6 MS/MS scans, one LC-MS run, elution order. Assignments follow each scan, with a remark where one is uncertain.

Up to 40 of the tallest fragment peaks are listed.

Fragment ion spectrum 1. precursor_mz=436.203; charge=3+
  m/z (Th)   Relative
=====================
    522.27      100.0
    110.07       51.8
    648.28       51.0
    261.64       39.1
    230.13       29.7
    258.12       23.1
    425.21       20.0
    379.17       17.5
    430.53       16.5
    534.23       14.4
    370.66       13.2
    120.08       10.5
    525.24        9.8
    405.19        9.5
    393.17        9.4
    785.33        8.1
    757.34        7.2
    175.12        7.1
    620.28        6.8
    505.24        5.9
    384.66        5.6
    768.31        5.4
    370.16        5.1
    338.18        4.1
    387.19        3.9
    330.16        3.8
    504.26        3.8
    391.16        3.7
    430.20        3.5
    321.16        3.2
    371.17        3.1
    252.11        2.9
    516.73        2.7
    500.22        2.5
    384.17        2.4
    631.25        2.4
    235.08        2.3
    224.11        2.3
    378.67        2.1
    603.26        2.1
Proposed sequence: QFFE(-h2o)NHPSYR
How sure: 35%
Fragment ions:
175.12 → y1
338.18 → y2
425.21 → y3
522.27 → y4
261.64 → y4(2+)
330.16 → y5(2+)
387.19 → y6(2+)
534.23 → b4
648.28 → b5
785.33 → b6
393.17 → b6(2+)
321.16 → y2-NH3
504.26 → y4-H2O
505.24 → y4-NH3
378.67 → y6-NH3(2+)
258.12 → b2-H2O
405.19 → b3-H2O
631.25 → b5-NH3
768.31 → b6-NH3
384.17 → b6-H2O(2+)
384.66 → b6-NH3(2+)
620.28 → a5
757.34 → a6
430.20 → precursor-H2O(3+)
430.53 → precursor-NH3(3+)
224.11 → internal-NH-CO
252.11 → internal-NH
110.07 → H immonium
120.08 → F immonium

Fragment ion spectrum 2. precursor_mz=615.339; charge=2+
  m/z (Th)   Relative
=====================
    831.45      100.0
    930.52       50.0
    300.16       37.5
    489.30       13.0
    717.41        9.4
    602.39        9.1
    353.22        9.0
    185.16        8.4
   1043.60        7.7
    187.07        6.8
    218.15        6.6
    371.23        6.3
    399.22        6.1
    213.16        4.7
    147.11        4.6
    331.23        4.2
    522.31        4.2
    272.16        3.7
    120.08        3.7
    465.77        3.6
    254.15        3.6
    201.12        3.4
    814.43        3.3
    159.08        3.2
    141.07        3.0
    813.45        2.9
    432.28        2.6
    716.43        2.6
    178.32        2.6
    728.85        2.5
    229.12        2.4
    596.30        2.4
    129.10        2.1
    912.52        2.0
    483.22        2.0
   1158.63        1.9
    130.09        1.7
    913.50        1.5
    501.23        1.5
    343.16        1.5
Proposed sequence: ADLVNN(deam)LGTIAK
How sure: 85%
Close rivals: ADLVN(deam)NLGTIAK (prob. 10%)
Modifications: deamidation on N6
Formula: C53H92N14O19
Monoisotopic mass: 1228.6663 Da
Fragment ions (first sequence):
147.11 → y1
218.15 → y2
331.23 → y3
432.28 → y4
489.30 → y5
602.39 → y6
717.41 → y7
831.45 → y8
930.52 → y9
465.77 → y9(2+)
1043.60 → y10
522.31 → y10(2+)
1158.63 → y11
187.07 → b2
300.16 → b3
399.22 → b4
129.10 → y1-H2O
130.09 → y1-NH3
201.12 → y2-NH3
813.45 → y8-H2O
814.43 → y8-NH3
912.52 → y9-H2O
913.50 → y9-NH3
159.08 → a2
272.16 → a3
371.23 → a4
185.16 → internal-LV-CO
213.16 → internal-LV
229.12 → internal-DL
343.16 → internal-NN(deam)L

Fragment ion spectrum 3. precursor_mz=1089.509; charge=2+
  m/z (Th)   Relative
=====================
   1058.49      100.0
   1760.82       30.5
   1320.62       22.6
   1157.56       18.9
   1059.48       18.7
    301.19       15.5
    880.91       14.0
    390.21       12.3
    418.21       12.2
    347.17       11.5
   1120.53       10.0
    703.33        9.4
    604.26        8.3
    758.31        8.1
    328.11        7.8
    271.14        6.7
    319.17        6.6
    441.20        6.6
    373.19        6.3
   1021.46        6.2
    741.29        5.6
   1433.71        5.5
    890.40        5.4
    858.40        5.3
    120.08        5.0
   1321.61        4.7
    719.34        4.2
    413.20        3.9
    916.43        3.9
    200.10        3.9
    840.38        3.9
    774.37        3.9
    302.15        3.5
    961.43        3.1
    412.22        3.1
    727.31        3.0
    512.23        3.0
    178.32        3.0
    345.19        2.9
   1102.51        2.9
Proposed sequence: AGAFAPN(deam)DIYVPAGNTGMEPGK
How sure: 95%
Modifications: deamidation on N7
Formula: C96H144N24O32S
Monoisotopic mass: 2177.0099 Da
Fragment ions:
301.19 → y3
719.34 → y7
890.40 → y9
961.43 → y10
1058.49 → y11
1157.56 → y12
1320.62 → y13
1433.71 → y14
1760.82 → y17
880.91 → y17(2+)
916.43 → y18(2+)
200.10 → b3
347.17 → b4
418.21 → b5
858.40 → b9
1021.46 → b10
1120.53 → b11
412.22 → y4-H2O
413.20 → y4-NH3
727.31 → b8-H2O
840.38 → b9-H2O
1102.51 → b11-H2O
319.17 → a4
390.21 → a5
328.11 → internal-PN(deam)D
441.20 → internal-PN(deam)DI
604.26 → internal-PN(deam)DIY
703.33 → internal-PN(deam)DIYV
120.08 → F immonium

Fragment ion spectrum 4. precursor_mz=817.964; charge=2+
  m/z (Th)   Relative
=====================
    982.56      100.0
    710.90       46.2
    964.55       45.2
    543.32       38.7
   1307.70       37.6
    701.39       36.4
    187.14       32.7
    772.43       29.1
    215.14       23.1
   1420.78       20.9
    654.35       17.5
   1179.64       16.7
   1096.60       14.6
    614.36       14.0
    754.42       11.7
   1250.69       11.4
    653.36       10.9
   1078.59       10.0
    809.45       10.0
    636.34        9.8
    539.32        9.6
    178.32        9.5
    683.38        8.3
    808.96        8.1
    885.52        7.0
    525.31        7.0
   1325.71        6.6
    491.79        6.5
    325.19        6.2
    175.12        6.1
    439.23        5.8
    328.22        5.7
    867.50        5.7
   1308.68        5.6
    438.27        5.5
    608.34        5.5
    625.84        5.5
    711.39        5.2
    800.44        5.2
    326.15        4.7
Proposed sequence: TILGAT(-h2o)NPLASAPGTIR
How sure: 90%
Modifications: dehydration on T6
Formula: C72H123N21O22
Monoisotopic mass: 1633.9152 Da
Fragment ions:
175.12 → y1
543.32 → y5
614.36 → y6
701.39 → y7
772.43 → y8
885.52 → y9
982.56 → y10
491.79 → y10(2+)
1096.60 → y11
1179.64 → y12
1250.69 → y13
625.84 → y13(2+)
1307.70 → y14
654.35 → y14(2+)
1420.78 → y15
710.90 → y15(2+)
215.14 → b2
328.22 → b3
539.32 → b6
653.36 → b7
525.31 → y5-H2O
683.38 → y7-H2O
754.42 → y8-H2O
867.50 → y9-H2O
964.55 → y10-H2O
1078.59 → y11-H2O
438.27 → b5-H2O
636.34 → b7-NH3
187.14 → a2
808.96 → precursor-H2O(2+)
809.45 → precursor-NH3(2+)
325.19 → internal-NPL
326.15 → internal-GAT(-h2o)N

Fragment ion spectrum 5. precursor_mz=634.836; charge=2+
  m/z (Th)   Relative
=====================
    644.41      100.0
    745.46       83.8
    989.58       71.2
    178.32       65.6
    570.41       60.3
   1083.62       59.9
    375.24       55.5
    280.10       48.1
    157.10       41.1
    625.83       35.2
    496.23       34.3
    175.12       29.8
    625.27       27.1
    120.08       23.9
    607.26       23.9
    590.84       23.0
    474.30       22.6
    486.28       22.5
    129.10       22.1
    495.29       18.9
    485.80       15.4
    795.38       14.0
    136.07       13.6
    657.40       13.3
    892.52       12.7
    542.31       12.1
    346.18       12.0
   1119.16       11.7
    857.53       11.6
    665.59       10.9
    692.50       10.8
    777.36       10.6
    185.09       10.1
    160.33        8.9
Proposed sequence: KC(triox)PFTGLVSIR
How sure: 85%
Modifications: trioxidation on C2
Formula: C55H93N15O17S
Monoisotopic mass: 1267.6595 Da
Fragment ions:
175.12 → y1
375.24 → y3
474.30 → y4
644.41 → y6
745.46 → y7
892.52 → y8
989.58 → y9
495.29 → y9(2+)
280.10 → b2
625.27 → b5
795.38 → b7
607.26 → b5-H2O
777.36 → b7-H2O
625.83 → precursor-H2O(2+)
346.18 → internal-PFT
120.08 → F immonium

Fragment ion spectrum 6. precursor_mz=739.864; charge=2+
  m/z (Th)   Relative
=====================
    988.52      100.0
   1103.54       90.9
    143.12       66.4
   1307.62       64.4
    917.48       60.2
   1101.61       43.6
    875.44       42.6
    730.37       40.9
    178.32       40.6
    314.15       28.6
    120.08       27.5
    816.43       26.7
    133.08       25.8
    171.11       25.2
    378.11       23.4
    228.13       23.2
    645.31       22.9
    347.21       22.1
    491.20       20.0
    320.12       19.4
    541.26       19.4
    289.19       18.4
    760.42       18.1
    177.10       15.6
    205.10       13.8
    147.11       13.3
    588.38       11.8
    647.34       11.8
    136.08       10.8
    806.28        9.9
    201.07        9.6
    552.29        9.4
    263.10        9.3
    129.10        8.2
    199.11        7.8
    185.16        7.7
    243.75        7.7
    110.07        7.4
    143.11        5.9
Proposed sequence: GIGFDATC(nem)SLVAAK isolated at M+1
How sure: 90%
Modifications: N-ethylmaleimide on C8
Formula: C65H104N16O21S
Monoisotopic mass: 1476.7283 Da
Fragment ions:
147.11 → y1
289.19 → y3
588.38 → y6
816.43 → y7
917.48 → y8
988.52 → y9
1103.54 → y10
1307.62 → y12
171.11 → b2
228.13 → b3
129.10 → y1-H2O
645.31 → y12-H2O(2+)
143.12 → a2
730.37 → precursor-H2O(2+)
177.10 → internal-GF-CO
205.10 → internal-GF
320.12 → internal-GFD
120.08 → F immonium

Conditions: Species listed for the study: Yarrowia lipolytica and Rhodotorula toruloides. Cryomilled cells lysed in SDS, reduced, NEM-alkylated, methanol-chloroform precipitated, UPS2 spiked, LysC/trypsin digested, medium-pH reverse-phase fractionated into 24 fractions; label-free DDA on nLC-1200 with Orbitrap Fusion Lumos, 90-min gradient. The sample: strain: IFO0880; material: cells; method: label-free data-dependent acquisition, Orbitrap Fusion Lumos. Proteins were cut into peptides with trypsin. Spectra were acquired by HCD fragmentation.